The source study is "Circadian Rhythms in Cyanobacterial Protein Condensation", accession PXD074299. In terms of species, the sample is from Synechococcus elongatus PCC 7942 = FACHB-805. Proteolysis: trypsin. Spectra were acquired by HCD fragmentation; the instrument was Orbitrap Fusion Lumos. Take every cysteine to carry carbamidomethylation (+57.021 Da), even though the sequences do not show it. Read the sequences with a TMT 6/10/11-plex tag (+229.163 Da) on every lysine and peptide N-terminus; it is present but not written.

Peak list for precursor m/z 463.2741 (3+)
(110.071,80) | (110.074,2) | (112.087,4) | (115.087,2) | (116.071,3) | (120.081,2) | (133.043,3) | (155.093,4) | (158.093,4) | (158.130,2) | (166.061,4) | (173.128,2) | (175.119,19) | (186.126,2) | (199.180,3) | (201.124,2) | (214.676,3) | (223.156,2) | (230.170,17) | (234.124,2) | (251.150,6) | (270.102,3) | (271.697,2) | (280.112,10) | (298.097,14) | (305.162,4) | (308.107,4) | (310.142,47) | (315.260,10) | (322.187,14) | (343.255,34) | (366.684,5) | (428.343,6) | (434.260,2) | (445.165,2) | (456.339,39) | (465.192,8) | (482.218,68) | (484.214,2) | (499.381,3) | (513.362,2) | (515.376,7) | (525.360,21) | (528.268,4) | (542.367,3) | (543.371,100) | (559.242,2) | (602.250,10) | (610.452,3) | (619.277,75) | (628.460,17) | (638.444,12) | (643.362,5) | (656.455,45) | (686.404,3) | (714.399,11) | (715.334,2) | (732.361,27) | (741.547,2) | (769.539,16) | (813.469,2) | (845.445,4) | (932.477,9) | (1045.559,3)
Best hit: LISLLHCFR (prob. 0.99)
Formula: C61[13C]4H107N16[15N]O14S; Backbone bonds with an ion: 8 of 8; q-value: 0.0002; Order not shown by the fragments: none
Assignments: 110.071 is immonium H | 112.087 is immonium R-NH3 | 120.081 is immonium F | 133.043 is immonium C(cam) | 158.093 is y1-NH3 | 173.128 is IS-CO internal | 175.119 is y1 | 201.124 is IS internal | 223.156 is LH-CO internal | 230.170 is whole tag | 251.150 is LH internal | 270.102 is HC-CO internal | 280.112 is CF-CO internal | 298.097 is HC internal | 305.162 is y2-NH3 | 308.107 is CF internal | 310.142 is y4++ | 315.260 is a1 | 322.187 is y2 | 343.255 is b1 | 366.684 is y5++ | 428.343 is a2 | 445.165 is HCF internal | 456.339 is b2 | 465.192 is y3-NH3 | 482.218 is y3 | 515.376 is a3 | 525.360 is b3-H2O | 543.371 is b3 | 602.250 is y4-NH3 | 619.277 is y4 | 628.460 is a4 | 638.444 is b4-H2O | 656.455 is b4 | 715.334 is y5-NH3 | 732.361 is y5 | 741.547 is a5 | 769.539 is b5 | 845.445 is y6 | 932.477 is y7 | 1045.559 is y8